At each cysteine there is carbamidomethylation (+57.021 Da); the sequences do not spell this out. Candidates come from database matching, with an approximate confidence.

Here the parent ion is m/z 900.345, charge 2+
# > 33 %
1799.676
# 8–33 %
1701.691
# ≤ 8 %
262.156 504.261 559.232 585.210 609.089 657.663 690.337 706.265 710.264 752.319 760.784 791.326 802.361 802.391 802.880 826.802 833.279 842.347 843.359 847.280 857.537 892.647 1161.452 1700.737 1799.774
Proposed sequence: KDSS[Phospho]DRENPPHDS[Phospho]R (confidence 0.30); KDS[Phospho]SDRENPPHDS[Phospho]R (confidence 0.25); KDS[Phospho]S[Phospho]DRENPPHDSR (confidence 0.05)
Measured neutral mass: 1798.675 Da
Fragment matches for the first candidate:
1799.676 → p
690.337 → y6-H3PO4

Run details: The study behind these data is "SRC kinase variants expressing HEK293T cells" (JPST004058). Organism(s): Homo sapiens. Experimental condition: strain: HEK293T; material: cell lysate; extract: TiO2 phosphopeptide enrichment. Digestion of the proteins employed trypsin.